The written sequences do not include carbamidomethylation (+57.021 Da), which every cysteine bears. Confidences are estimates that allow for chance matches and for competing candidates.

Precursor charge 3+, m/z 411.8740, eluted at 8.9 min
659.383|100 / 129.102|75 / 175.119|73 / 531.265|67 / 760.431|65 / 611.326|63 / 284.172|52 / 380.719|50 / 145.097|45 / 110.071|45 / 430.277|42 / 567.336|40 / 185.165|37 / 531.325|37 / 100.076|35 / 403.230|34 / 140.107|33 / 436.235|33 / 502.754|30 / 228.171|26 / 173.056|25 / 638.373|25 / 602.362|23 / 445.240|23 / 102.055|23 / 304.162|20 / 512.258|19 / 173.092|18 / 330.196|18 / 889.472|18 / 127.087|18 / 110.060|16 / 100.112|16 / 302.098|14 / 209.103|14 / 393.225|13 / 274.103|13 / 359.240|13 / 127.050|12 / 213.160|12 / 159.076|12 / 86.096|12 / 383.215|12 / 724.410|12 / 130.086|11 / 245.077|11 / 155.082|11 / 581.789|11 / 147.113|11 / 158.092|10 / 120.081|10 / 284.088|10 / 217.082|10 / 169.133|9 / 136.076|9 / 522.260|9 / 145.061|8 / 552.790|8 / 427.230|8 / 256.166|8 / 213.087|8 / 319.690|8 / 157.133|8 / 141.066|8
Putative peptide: ATGDETGAKVER, near certain, 99%
Modifications: none
Chemical formula: C49H84N16O21
Calculated mass: 1232.5997 Da
Matched intensity: 55%
Cleavages seen: 11 of 11
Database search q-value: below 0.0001
Species: Homo sapiens
Precursor neutral mass: 1232.600 Da
Residues whose order the peaks leave open: none
What each peak is: 175.119: y1+, 304.162: y2+, 403.230: y3+, 531.325: y4+, 602.362: y5+, 659.383: y6+, 330.196: y6++, 760.431: y7+, 380.719: y7++, 889.472: y8+, 445.240: y8++, 502.754: y9++, 531.265: y10++, 581.789: y11++, 173.092: b2+, 158.092: y1-NH3+, 436.235: y8-H2O++, 522.260: y10-H2O++, 155.082: b2-H2O+, 145.097: a2+, 141.066: int(TG-H2O), 145.061: int(GD-CO), 159.076: int(TG), 173.056: int(GD), 217.082: int(DE-CO), 228.171: int(KV), 245.077: int(DE), 274.103: int(TGD), 284.088: int(GDE-H2O), 302.098: int(GDE), 102.055: Imm-E
Probably mixed in: VIVEHAR (2+), giving 213.160: b2+, 383.215: y3+, 512.258: y4+, 611.326: y5+, 724.410: y6+

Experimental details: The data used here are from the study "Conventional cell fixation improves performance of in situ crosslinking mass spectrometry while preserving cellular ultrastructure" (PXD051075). Species listed for the study: Escherichia coli and Homo sapiens. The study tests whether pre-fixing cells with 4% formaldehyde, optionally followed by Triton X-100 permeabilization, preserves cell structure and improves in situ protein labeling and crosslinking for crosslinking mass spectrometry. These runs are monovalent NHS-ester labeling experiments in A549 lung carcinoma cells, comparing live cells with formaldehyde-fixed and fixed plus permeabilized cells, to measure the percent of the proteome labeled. The sample: strain: A549; material: cells; treatment: no fixation; dose: 1 mM labeling reagent; time: 30 min labeling; medium: Ham's F-12K with 10% FBS. Peptides were produced with trypsin as the protease. Acquisition details: instrument Orbitrap Eclipse, fragmentation HCD.